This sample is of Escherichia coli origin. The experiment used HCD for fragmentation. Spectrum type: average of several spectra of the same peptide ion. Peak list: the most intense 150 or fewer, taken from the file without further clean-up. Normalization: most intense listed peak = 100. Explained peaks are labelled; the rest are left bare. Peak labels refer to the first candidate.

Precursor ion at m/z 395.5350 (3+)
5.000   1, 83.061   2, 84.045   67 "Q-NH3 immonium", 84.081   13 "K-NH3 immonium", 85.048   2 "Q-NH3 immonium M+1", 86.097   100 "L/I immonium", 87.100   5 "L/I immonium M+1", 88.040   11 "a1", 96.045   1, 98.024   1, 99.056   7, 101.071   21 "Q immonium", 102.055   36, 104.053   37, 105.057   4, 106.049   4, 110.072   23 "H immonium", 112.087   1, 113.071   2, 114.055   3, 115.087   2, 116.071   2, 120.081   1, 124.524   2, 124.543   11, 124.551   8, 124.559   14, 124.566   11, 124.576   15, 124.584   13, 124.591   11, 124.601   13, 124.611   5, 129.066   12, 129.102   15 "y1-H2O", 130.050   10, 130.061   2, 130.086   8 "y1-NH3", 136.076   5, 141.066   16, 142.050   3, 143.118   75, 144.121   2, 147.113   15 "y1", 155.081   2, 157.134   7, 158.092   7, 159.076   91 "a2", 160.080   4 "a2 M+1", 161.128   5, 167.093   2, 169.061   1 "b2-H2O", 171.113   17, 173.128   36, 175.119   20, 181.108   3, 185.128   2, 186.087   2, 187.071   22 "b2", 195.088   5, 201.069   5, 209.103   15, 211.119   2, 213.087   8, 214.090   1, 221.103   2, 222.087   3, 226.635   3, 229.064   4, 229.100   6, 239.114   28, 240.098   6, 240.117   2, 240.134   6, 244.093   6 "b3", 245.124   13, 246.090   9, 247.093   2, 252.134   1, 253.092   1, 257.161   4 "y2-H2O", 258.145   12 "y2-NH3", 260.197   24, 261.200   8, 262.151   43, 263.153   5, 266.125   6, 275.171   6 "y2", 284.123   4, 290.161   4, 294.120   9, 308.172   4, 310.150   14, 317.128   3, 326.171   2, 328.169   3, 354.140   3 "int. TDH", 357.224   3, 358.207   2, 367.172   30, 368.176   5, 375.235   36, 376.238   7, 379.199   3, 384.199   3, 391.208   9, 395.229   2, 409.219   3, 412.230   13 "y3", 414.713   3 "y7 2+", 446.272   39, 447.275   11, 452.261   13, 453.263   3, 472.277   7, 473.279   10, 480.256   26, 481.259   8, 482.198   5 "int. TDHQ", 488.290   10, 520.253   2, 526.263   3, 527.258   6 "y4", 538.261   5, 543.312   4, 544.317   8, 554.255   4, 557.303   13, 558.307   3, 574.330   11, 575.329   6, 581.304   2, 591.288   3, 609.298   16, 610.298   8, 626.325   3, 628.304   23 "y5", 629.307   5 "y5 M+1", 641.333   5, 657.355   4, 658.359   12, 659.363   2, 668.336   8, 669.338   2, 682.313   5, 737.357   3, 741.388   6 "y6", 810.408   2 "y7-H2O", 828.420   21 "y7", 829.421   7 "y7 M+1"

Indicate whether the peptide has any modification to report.
None.

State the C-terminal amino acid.
K (lysine).

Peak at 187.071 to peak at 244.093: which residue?
Difference 57.022, in line with glycine (G) (residue mass 57.021).

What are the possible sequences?
DAGISLTDHQK
Conf.: confident

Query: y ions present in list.
y1, y2, y3, y4, y5, y6 and y7.

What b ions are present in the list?
b2 and b3.